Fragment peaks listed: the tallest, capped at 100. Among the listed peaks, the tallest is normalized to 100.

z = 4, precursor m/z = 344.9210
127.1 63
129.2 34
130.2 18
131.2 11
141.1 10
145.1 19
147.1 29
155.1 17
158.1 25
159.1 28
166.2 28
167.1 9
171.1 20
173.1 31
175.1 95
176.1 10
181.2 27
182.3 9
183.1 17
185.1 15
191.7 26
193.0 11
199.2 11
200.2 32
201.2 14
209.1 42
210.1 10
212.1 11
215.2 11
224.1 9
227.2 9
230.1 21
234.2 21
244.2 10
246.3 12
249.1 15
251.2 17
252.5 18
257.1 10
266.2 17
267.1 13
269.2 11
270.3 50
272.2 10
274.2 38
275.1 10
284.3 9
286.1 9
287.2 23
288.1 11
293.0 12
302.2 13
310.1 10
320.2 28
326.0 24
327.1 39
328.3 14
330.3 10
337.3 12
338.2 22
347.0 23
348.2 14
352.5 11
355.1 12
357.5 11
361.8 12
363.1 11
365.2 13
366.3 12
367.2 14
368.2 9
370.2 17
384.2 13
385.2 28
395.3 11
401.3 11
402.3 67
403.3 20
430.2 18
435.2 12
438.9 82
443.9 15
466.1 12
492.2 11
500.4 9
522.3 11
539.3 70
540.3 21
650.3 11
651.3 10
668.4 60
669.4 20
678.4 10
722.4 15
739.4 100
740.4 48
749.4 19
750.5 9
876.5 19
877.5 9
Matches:
#1 TGDNIHAEHQVR | 0.99
Modified residues: none
Monoisotopic mass: 1375.6593 Da
Precursor error: -3.2 ppm
Share of listed intensity explained: 39%
Cleavages seen: 8 of 11
From protein: Pumilio homolog 1 (PUM1, Q14671)
Taxon: Homo sapiens
Neutral mass: 1375.655 Da
Peak assignments: {"y1": 175.1, "y2": 274.2, "y3": 402.3, "y4": 539.3, "y4++": 270.3, "y5": 668.4, "y6": 739.4, "y7": 876.5, "y7++": 438.9, "b2": 159.1, "y1-NH3": 158.1, "y3-NH3": 385.2, "y4-NH3": 522.3, "y5-H2O": 650.3, "b2-H2O": 141.1, "y6++ or b4-H2O": 370.2, "y3 iso1": 403.3, "y4 iso1": 540.3, "y5 iso1": 669.4, "y6 iso1": 740.4, "y7 iso1": 877.5}

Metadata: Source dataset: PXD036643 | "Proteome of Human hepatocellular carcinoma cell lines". Sample origin: Homo sapiens. Experimental condition: run type: fraction series; strain: HCCLM3; material: cultured cells; health: hepatocellular carcinoma; medium: DMEM with 10% fetal bovine serum; extract: whole-cell lysate tryptic peptides, high-pH reversed-phase fractionated; fraction: 1. The protease here was trypsin. Instrument used: Q Exactive HF. Fragmentation used: HCD. Expect fragment mass errors of up to 0.5 m/z.